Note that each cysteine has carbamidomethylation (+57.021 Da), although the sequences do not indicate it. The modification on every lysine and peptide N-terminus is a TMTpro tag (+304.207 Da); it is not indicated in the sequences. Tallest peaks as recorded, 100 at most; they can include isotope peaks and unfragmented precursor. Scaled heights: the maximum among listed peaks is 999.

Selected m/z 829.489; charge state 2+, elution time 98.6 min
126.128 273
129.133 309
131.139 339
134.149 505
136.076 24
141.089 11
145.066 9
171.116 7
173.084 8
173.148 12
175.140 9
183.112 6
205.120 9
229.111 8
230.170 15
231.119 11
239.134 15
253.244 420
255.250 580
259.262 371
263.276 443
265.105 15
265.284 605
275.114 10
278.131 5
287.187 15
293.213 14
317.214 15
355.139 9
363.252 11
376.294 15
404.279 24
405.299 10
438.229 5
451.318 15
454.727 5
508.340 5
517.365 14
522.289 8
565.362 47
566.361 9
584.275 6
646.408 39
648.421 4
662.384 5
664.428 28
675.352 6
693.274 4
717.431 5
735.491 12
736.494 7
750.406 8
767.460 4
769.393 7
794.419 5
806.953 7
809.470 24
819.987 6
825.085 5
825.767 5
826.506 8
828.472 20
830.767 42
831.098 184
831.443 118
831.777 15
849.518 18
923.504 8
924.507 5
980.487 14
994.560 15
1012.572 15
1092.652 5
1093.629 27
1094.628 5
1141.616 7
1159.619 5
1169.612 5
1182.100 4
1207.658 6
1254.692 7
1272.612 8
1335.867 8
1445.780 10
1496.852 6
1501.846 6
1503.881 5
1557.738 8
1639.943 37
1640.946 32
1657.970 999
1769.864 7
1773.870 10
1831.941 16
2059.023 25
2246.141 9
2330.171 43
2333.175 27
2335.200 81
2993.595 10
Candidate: VLEYNAVGGK, probability 90%
Modifications: only the fixed ones; Monoisotopic mass: 1656.9696 Da; Share of listed intensity explained: 44%; Cleavages seen: 9 of 9; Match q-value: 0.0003; Termini: one end was not made by the enzyme; Residues the ladder does not order: none
Fragment ions:
| m/z | ion |
|---|---|
| 126.128 | reporter |
| 129.133 | reporter |
| 131.139 | reporter |
| 134.149 | reporter |
| 136.076 | imm Y |
| 404.279 | b1 |
| 451.318 | y1 |
| 508.340 | y2 |
| 517.365 | b2 |
| 565.362 | y3 |
| 566.361 | y3 isotope |
| 646.408 | b3 |
| 664.428 | y4 |
| 809.470 | b4 |
| 849.518 | y6 |
| 923.504 | b5 |
| 924.507 | b5 isotope |
| 994.560 | b6 |
| 1012.572 | y7 |
| 1093.629 | b7 |
| 1094.628 | b7 isotope |
| 1141.616 | y8 |
| 1207.658 | b9 |
| 1254.692 | y9 |
| 1657.970 | p |

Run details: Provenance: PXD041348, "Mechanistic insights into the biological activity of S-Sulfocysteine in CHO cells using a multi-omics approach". This one is from Cricetulus griseus. Recorded for this sample: run type: fraction series; strain: CHO-K1 GS; material: cells; extract: tryptic peptides, high pH reversed-phase fraction; fraction: fraction 3. The digesting enzyme was trypsin. The spectra were recorded on timsTOF Pro.